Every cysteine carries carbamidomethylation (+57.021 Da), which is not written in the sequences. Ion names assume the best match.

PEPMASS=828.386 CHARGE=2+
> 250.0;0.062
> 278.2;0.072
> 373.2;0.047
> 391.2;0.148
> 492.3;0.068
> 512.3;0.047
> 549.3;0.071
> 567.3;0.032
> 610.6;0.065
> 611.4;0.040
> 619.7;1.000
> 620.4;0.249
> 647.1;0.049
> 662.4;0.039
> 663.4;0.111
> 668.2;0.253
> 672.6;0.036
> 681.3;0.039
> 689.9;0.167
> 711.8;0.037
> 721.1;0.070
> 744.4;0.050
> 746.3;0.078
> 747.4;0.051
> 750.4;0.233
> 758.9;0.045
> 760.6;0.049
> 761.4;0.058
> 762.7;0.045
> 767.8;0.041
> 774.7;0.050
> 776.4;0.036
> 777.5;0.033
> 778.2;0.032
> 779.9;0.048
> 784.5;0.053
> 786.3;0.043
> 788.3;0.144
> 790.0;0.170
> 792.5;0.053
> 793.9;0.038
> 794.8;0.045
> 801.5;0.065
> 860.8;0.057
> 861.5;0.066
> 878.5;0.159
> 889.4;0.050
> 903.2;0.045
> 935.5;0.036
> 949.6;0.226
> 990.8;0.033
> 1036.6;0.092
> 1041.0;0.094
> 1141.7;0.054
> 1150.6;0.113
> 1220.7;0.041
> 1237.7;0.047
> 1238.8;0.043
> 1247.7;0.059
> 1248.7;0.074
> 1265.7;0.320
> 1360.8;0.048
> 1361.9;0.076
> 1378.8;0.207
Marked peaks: none
Candidate peptides: no confident match
Neutral mass: 1654.757 Da

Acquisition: Organisms in this study: Mus musculus and Rattus norvegicus. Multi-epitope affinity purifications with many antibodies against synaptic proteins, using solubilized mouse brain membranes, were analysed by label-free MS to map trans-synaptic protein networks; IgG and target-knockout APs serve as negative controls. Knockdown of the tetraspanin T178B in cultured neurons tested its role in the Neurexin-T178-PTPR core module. The sample: material: brain membrane fraction; treatment: affinity purification with anti-NRX3; method: Orbitrap Elite, CID top10. Proteins were proteolysed with trypsin. Fragmentation mode: CID. Fragment m/z values are accurate only to about 0.5.